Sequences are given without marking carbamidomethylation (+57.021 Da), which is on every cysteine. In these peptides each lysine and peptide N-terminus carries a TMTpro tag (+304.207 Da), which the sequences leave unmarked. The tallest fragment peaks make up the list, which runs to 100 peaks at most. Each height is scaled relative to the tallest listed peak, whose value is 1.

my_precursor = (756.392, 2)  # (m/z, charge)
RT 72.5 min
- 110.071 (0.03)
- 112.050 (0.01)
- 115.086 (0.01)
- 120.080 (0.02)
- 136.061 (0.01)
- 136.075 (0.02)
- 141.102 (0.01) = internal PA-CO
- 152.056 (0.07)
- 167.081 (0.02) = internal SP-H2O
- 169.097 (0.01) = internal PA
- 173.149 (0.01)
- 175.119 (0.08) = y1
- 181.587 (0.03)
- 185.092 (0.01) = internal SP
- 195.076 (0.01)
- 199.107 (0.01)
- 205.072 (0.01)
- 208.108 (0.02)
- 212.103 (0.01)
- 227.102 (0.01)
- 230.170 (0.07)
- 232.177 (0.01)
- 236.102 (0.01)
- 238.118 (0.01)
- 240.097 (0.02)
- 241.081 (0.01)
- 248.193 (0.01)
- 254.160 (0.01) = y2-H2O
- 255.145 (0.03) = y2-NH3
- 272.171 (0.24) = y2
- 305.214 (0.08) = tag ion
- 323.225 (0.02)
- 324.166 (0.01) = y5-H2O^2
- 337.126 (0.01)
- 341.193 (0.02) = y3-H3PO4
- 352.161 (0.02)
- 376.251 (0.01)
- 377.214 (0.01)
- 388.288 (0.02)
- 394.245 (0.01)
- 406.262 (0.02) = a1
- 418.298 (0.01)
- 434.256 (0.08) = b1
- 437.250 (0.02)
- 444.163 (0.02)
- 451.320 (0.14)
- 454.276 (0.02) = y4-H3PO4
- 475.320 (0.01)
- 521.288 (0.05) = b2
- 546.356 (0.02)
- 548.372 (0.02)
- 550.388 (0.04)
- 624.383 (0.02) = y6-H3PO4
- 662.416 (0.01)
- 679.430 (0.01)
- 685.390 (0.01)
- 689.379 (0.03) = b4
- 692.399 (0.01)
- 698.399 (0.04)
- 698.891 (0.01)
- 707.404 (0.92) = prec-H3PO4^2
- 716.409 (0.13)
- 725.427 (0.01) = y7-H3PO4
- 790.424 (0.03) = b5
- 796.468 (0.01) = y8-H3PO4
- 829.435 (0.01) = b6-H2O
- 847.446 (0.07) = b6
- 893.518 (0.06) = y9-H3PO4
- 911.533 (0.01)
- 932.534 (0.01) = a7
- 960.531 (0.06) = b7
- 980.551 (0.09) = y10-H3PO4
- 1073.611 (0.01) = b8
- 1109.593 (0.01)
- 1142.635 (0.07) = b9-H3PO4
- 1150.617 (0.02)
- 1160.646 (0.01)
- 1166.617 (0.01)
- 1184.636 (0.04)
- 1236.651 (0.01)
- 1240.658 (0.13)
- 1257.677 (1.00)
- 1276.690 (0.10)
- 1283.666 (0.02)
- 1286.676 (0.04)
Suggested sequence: ESPATGILS(+79.97)PR, 0.99
PTMs: phosphorylation on S9
Chemical formula: C56[13C]7H108N15[15N]2O23P
Share of listed intensity explained: 46%
Bonds covered: 9 of 10
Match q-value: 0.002
From protein: E3 SUMO-protein ligase RanBP2 (Ranbp2, Q9ERU9)
Position in protein: 946-956
Protein's organism: Mus musculus
Measured neutral mass: 1510.769 Da
Stretches of unproven order: P3-A4

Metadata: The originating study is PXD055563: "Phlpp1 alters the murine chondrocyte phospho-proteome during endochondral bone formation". The sample was sourced from Mus musculus. The study asks whether the phosphatases Phlpp1 and Phlpp2 regulate endochondral ossification and how their loss changes chondrocyte signaling. Chondrocytes from wild type, Phlpp1-/-, Phlpp2-/- and Phlpp1/2 double knockout mice were profiled by TMTpro-multiplexed total and phospho-proteomics, alongside transcriptomics. Cell lysis in SDS/TEAB, S-trap trypsin digestion, TMTpro labelling, basic pH fractionation into 12 concatenated fractions; part analysed as total proteome, rest Fe-NTA phosphopeptide enriched; nanoLC C18 120 min gradient, Orbitrap Eclipse DDA. Recorded for this sample: material: chondrocytes; extract: phosphopeptide enriched (Fe-NTA); fraction: 02. The peptides result from digestion with trypsin.